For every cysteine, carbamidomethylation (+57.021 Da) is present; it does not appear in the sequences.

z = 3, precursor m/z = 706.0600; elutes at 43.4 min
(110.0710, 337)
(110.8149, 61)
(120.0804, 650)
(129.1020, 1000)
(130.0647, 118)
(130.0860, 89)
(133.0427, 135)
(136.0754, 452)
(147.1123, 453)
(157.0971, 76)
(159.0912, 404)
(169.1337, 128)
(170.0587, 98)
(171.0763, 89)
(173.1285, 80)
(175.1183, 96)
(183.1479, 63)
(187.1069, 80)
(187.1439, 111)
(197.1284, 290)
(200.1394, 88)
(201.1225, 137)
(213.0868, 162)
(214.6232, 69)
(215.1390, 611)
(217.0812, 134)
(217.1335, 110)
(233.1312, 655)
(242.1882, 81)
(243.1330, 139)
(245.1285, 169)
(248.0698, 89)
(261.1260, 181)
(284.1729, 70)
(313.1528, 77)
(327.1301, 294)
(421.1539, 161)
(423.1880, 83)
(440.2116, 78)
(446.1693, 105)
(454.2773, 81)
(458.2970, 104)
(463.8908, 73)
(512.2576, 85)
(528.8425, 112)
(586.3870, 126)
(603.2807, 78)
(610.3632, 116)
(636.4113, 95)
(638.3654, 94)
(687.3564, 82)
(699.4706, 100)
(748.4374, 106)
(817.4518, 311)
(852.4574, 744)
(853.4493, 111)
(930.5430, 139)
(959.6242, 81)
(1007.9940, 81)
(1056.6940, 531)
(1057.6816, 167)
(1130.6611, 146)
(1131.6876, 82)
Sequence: M[Oxidation]ICSIPDNLPFILKPTLK, 99%
Calculated mass: 2115.1472 Da; Matched intensity: 43%; Cleavages seen: 9 of 17; Neutral mass: 2115.158 Da; Stretches of unproven order: M1-I2, S4-I5, P6-L9, F11-I12, P15-L17
Peak annotations:
- y1, 147.1123
- y4, 458.2970
- y5, 586.3870
- y6, 699.4706
- y8, 959.6242
- y9, 1056.6940
- y9++, 528.8425
- y13++, 748.4374
- b2, 261.1260
- b3, 421.1539
- y1-H2O, 129.1020
- y1-NH3, 130.0860
- b2-CH4SO, 197.1284
- a2, 233.1312
- internal-PDN, 327.1301
- internal-IPDN, 440.2116
- imm(F), 120.0804
- imm(C(cam)), 133.0427

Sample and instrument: Sample source (organism): Homo sapiens. Sample conditions: material: urine; clinical group: healthy; extract: protein fraction (ultrafiltration retentate, digested); fraction: fraction 6; method: LC-MS/MS, Q Exactive. The spectra were recorded with HCD fragmentation.